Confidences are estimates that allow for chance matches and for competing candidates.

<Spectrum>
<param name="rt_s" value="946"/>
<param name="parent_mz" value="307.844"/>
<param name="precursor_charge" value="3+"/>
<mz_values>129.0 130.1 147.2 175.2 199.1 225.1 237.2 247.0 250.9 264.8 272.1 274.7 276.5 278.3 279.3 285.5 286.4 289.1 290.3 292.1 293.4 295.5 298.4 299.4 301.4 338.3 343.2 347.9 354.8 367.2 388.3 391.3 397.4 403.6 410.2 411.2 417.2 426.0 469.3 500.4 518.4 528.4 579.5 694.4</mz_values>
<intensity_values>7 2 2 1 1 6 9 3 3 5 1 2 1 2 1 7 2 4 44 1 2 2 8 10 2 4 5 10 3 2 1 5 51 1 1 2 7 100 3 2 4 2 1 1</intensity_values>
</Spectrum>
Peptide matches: {"AGVDYIRK": "98%"}
Formula: C41H68N12O12
Calculated mass: 920.5080 Da
Cleavages seen: 5 of 7
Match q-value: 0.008
Measured neutral mass: 920.510 Da
Assignments: 129.0 -> b2, 147.2 -> y1, 290.3 -> y4 2+, 343.2 -> b4, 347.9 -> y5 2+, 397.4 -> y6 2+, 426.0 -> y7 2+

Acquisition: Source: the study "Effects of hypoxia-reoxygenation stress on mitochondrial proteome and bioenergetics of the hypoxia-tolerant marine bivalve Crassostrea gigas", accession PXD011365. Sample source (organism): Magallana gigas. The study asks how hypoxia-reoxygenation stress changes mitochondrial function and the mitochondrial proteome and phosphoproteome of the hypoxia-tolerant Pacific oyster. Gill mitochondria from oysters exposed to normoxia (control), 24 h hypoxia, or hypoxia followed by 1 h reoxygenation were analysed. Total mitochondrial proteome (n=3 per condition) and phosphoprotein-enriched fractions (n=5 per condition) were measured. Sample details: material: gill mitochondria. The peptides result from digestion with trypsin. These are CID spectra. Expect fragment mass errors of up to 0.5 m/z.